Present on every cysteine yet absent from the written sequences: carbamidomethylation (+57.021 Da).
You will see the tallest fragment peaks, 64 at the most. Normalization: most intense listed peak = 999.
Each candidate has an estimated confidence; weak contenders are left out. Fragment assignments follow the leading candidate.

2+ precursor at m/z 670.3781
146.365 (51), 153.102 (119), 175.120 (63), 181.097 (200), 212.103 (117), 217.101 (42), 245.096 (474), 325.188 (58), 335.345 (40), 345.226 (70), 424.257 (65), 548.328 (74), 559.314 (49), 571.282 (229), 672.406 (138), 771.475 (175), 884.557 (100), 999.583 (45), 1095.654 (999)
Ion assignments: 175.12 y1+; 181.10 b2-CH4SO+; 212.10 int. PN; 217.10 a2+; 245.10 b2+; 325.19 int. PNI; 345.23 y3+; 424.26 int. PNIV; 548.33 y10++; 559.31 y5+; 672.41 y6+; 771.48 y7+; 884.56 y8+; 1095.65 y10+
Candidates:
  PM[Oxidation]PNIVLVDAVR - fairly high, 85%
Theoretical neutral mass: 1338.7330 Da; Error: +6.5 ppm; Intensity explained: 84%; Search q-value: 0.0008; Source protein: acetyl-CoA C-acyltransferase (BV898_11397, A0A1W0WGU0); Taxon: Hypsibius exemplaris; Neutral mass: 1338.742 Da; Order taken from the database: P1-M2, P3-N4, V8-D9, A10-V11

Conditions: Species in the dataset: Ramazzottius varieornatus and Hypsibius exemplaris. Sample conditions: material: storage cells; treatment: starved 48 h. For digestion, trypsin was used. Instrument: Orbitrap Exploris 480; fragmentation: HCD.